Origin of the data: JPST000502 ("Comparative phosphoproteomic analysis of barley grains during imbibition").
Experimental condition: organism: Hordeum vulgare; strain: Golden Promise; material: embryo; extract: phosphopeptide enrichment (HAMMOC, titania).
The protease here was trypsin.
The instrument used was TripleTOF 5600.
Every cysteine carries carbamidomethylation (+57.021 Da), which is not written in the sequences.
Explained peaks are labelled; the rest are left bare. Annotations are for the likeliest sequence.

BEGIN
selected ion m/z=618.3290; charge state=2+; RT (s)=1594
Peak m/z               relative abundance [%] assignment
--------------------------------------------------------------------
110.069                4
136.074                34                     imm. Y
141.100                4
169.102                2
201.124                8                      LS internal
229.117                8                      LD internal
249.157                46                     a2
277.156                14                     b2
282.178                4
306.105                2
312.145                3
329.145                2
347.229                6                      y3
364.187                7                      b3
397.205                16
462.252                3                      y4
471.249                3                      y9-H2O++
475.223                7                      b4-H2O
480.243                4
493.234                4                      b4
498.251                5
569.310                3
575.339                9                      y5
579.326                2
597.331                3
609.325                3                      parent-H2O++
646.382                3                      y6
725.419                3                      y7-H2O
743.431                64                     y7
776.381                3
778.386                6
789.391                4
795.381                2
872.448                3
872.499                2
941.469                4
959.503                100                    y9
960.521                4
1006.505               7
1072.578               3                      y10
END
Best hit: YLSEPALDTVK
Match probability: 0.50
Could also be: YLSEPAIDTVK, 0.50